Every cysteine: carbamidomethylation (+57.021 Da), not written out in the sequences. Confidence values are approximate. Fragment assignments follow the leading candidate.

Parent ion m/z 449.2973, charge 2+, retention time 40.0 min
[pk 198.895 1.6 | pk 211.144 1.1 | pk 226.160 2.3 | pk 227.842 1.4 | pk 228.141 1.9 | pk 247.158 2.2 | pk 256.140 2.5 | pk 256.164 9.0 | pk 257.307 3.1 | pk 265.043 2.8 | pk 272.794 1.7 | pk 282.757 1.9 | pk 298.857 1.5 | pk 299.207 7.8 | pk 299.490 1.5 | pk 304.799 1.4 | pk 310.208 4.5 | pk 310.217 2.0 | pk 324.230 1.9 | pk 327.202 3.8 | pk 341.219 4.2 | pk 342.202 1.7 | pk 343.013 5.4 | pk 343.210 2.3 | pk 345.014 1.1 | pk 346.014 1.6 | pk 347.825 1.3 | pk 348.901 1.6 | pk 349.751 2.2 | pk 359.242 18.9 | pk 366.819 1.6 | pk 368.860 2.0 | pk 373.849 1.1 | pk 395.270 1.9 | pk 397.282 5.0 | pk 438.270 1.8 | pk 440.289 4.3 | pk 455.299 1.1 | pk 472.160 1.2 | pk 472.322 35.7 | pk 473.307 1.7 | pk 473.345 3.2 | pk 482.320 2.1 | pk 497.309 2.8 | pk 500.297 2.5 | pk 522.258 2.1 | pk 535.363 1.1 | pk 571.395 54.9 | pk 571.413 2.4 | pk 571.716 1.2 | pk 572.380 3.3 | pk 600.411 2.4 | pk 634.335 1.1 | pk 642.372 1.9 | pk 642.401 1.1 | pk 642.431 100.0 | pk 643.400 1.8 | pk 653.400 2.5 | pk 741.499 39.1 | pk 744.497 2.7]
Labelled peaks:
* 256.164 = b3
* 299.207 = a4
* 327.202 = b4
* 359.242 = y3
* 397.282 = internal-AVLL
* 440.289 = p-18^2+
* 455.299 = y4-17
* 472.322 = y4
* 571.395 = y5
* 642.431 = y6
* 741.499 = y7
Ranked matches:
1. GVVAVLLAR 99%
PTMs: none; Calculated monoisotopic mass: 896.5807 Da; Matched intensity: 73%; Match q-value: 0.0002; Taxon: Caulobacter vibrioides

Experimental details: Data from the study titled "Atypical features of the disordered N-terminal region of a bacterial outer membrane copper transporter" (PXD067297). The sample analysed here came from Caulobacter vibrioides NA1000. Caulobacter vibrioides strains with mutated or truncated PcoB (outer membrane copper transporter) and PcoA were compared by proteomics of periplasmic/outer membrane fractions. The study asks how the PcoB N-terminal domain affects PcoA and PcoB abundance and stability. Sample details: strain: NA1000; medium: PYE. Enzyme used for proteolysis: trypsin. The instrument used was timsTOF Pro.